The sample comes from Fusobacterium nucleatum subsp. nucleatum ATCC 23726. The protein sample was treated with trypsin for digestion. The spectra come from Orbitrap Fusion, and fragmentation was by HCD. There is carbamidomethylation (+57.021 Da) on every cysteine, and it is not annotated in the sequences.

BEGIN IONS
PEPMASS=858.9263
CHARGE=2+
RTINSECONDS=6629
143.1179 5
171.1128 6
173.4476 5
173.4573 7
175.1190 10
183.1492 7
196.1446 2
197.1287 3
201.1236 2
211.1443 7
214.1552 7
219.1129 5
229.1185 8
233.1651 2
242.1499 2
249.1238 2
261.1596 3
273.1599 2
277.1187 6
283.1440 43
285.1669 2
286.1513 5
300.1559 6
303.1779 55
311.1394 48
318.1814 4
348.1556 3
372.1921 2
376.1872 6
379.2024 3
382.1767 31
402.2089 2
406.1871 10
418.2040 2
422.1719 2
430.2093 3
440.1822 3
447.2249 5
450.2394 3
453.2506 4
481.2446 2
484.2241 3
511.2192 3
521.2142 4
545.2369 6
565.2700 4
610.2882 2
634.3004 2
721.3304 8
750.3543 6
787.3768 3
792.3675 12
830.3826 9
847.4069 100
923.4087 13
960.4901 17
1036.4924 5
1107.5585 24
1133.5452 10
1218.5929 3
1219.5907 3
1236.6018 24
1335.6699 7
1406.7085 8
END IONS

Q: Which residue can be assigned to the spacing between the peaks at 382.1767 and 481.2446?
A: The distance between the peaks is 99.0679, which fits the residue mass of valine (V), 99.0684.

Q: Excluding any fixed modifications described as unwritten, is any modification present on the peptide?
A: No, none.

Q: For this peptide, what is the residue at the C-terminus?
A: R, arginine.

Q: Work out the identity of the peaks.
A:
- 175.12: y_1
- 303.18: y_2
- 418.20: y_3
- 565.27: y_4
- 750.35: y_6
- 847.41: y_7
- 960.49: y_8
- 1107.56: y_9
- 1236.60: y_10
- 1335.67: y_11
- 1406.71: y_12
- 311.14: b_2
- 382.18: b_3
- 481.24: b_4
- 610.29: b_5
- 285.17: y_2-H2O
- 286.15: y_2-NH3
- 830.38: y_7-NH3
- 1218.59: y_10-H2O
- 283.14: a_2
- 453.25: a_4
- 143.12: internal-AV-CO
- 171.11: internal-AV
- 183.15: internal-LP-CO
- 201.12: internal-VE-CO
- 211.14: internal-LP
- 219.11: internal-FA
- 229.12: internal-VE
- 233.17: internal-FL-CO
- 249.12: internal-EF-CO
- 261.16: internal-FL
- 277.12: internal-EF
- 300.16: internal-AVE
- 318.18: internal-FAV
- 376.19: internal-VEF
- 430.21: internal-PGQF
- 447.22: internal-FAVE
- 545.24: internal-PGQFD
- 1219.59: y_10-H2O isotope

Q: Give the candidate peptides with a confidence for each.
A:
- YFAVEFLPGQFDQR (prob. 99%)
Further peaks fit a co-eluting peptide: QILSLLHTTSPSYPLMASLDCAR, 3+, precursor 858.77. Ions: b_2 242.15, y_3 406.19, y_4 521.21, y_5 634.30, y_6 721.33, y_7 792.37, y_8 923.41, y_9 1036.49, y_10 1133.55